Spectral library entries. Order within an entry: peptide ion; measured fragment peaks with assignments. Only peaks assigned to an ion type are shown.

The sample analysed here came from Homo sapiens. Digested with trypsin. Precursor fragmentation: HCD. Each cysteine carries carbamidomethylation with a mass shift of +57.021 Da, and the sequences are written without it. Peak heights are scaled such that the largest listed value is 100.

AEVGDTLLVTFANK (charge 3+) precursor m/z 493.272
120.081 32 F immonium
129.103 14 y1-H2O
130.087 5 y1-NH3
147.114 12 y1
173.093 41 a2
173.130 5 VT-CO internal
185.167 10 LV-CO internal
201.088 46 b2
201.125 10 VT internal
213.161 7 LV internal
221.129 6 TF-CO internal
244.130 6 y2-NH3
249.126 5 TF internal
261.157 24 y2
332.195 36 y3
373.174 10 VGDT internal
472.211 7 b5
479.265 48 y4
573.256 14 b6
580.311 100 y5
668.328 11 b7-H2O
679.382 65 y6
686.341 14 b7
792.461 35 y7
Estimated confidence: secure, 99%

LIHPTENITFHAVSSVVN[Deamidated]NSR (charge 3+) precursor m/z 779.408
110.072 66 H immonium
120.081 11 F immonium
175.119 5 y1
199.181 8 a2
235.119 8 HP internal
262.151 2 y2
346.224 12 b3-H2O
364.234 86 b3
376.194 31 y3
491.221 16 y4
555.280 5 PTENI internal
585.797 12 y11 2+
590.290 15 y5
652.345 18 b11 2+
658.332 7 y18 3+
687.862 19 b12 2+
689.358 6 y6
704.015 47 y19 3+
737.397 10 b13 2+
737.897 12 b13 2+ 13C
773.734 4 precursor-NH3 3+
776.391 12 y7
815.423 4 b15-H2O 2+
863.422 45 y8
864.960 6 b16-H2O 2+
865.444 6 b16-NH3 2+
887.939 4 y16 2+
938.467 7 y17 2+
962.491 29 y9
977.992 7 y18-H2O 2+
986.991 100 y18 2+
1033.529 24 y10
1055.524 9 y19 2+
1166.623 10 b10
1170.591 9 y11
1418.707 4 y13
Estimated confidence: secure, 98%

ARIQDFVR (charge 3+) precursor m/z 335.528
101.072 11 Q immonium
112.088 6 R-NH3 immonium
120.082 100 F immonium
157.109 4 y1-H2O
158.093 13 y1-NH3
175.120 94 y1
211.120 87 b2-NH3
219.150 8 FV-CO internal
228.147 68 b2
235.109 9 DF-CO internal
242.151 3 IQ internal
247.145 3 FV internal
257.162 13 y2-NH3
263.103 6 DF internal
274.189 80 y2
313.236 12 a3
341.231 20 b3
421.258 47 y3
441.295 3 a4
458.756 4 y7-NH3 2+
467.270 3 y7 2+
469.290 9 b4
518.275 4 y4-H2O
536.285 30 y4
567.291 19 b5-NH3
584.318 23 b5
647.318 14 y5-NH3
Estimated confidence: secure, 99%